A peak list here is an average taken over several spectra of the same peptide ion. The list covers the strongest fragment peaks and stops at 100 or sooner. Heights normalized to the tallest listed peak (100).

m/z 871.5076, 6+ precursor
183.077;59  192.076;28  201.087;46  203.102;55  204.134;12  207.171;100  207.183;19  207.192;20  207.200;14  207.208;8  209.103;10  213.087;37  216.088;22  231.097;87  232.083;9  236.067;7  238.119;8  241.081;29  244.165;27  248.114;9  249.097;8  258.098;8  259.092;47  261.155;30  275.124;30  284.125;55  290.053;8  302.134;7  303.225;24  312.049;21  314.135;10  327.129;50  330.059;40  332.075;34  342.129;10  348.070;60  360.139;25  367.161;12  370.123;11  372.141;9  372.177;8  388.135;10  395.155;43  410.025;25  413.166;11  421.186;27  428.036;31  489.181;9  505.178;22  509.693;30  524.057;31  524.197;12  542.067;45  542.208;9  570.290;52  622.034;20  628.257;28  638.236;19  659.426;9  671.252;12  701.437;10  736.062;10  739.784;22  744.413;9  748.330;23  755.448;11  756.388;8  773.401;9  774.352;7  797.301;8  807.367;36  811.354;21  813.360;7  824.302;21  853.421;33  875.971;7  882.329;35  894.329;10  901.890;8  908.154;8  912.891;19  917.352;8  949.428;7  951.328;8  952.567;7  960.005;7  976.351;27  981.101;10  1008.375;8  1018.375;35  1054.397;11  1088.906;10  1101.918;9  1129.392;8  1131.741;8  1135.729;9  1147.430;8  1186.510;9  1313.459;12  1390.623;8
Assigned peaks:
* 183.077 = b2+
* 284.125 = b3+
* 395.155 = b4-H2O+
* 413.166 = b4+
* 489.181 = y10-H2O++
* 524.197 = b5-H2O+
* 542.208 = b5+
* 671.252 = b6+
* 901.890 = b17++
* 1008.375 = y20++
* 1186.510 = b11+
* 1313.459 = y26-H2O++
Candidates:
* E(pyro)ATEEELAHGHVHGAHDHHHDHDGC(cam)C(cam)GGHGHDHGHEHGGEGC(cam)C(cam)GGKGNG	tentative, 60%

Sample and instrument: The material is from Escherichia coli. Fragmentation mode: HCD.